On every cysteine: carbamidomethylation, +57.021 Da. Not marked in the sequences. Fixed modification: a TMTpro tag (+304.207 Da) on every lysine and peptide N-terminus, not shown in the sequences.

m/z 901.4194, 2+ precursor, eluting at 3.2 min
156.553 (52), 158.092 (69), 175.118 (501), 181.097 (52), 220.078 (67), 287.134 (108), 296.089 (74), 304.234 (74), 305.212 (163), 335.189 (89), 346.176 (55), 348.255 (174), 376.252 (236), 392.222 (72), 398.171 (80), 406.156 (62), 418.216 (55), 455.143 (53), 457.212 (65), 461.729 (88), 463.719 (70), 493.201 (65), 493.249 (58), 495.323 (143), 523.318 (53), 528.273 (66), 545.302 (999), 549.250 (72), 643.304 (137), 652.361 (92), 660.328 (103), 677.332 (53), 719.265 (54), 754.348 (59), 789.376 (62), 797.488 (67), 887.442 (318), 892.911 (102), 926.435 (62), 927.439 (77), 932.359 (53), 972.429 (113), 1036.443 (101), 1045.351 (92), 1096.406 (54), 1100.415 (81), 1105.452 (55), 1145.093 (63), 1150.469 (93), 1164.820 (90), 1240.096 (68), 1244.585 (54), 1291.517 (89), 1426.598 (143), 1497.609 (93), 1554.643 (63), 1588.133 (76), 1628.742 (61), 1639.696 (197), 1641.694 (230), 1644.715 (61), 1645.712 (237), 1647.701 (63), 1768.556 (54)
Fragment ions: 175.12 = y1 | 545.30 = y4 | 660.33 = y5 | 789.38 = y6 | 1036.44 = y8 | 1150.47 = y9 | 1426.60 = y11 | 376.25 = b1 | 523.32 = b2 | 652.36 = b3 | 926.44 = b5 | 158.09 = y1-NH3 | 287.13 = y2-NH3 | 528.27 = y4-NH3 | 643.30 = y5-NH3 | 348.26 = a1 | 495.32 = a2 | 892.91 = prec-NH3^2 | 305.21 = whole tag
Best match: AFENCSEDLQER
Reliability: 99%
Calculated monoisotopic mass: 1800.8273 Da
Share of listed intensity explained: 47%
Backbone bonds with an ion: 9 of 11
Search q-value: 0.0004
Protein: Carbonyl reductase [NADPH] 3 (CBR3, O75828)
Position in protein: 146-157
Stretches of unproven order: L9-E11

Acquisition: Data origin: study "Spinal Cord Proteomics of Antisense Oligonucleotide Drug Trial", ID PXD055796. Taxon: Homo sapiens. The sample: run type: fraction series; material: spinal cord tissue; extract: high-pH reversed-phase peptide fraction; fraction: 28. Protease used: trypsin. For these measurements the instrument was Orbitrap Astral and fragmentation was done by HCD.